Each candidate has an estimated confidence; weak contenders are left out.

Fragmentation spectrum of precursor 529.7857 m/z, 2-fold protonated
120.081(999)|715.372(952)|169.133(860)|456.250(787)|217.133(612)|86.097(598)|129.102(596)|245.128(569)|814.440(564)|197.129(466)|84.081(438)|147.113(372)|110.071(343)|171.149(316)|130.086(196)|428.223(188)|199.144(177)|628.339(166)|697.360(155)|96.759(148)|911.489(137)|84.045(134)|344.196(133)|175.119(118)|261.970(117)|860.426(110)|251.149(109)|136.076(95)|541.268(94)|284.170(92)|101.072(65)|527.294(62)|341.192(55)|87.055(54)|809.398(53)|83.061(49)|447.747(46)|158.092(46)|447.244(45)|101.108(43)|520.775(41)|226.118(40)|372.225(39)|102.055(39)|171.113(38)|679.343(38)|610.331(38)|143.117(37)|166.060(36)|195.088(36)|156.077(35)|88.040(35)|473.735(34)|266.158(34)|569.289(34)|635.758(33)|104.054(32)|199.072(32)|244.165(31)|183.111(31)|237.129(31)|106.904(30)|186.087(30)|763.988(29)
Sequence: FPVSTVSGHK (prob. 0.99)
Matched intensity: 75%; Bonds covered: 9 of 9; Protein: Purine nucleoside phosphorylase (TRIADDRAFT_55525, B3RV48); Residues: 59-68; Measured neutral mass: 1057.557 Da; Order not shown by the fragments: none
Fragment assignments:
120.081 Imm-F
715.372 y7
169.133 internal PV-CO
456.250 y9^2
217.133 a2
129.102 y1-H2O
245.128 b2
814.440 y8
197.129 internal PV
84.081 Imm-K-NH3
147.113 y1
110.071 Imm-H
130.086 y1-NH3
428.223 y4
628.339 y6
697.360 y7-H2O
911.489 y9
344.196 b3
284.170 y2
527.294 y5
341.192 y3
447.747 y9-H2O^2 iso1
447.244 y9-H2O^2
101.108 Imm-K
520.775 prec-H2O^2
610.331 y6-H2O
195.088 internal GH
266.158 y2-H2O

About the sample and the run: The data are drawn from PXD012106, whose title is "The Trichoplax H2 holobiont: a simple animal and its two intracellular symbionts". The sample under study is from Trichoplax sp. H2. Conditions of this sample: material: whole animals. Proteolysis: trypsin. Setup: Q Exactive, HCD.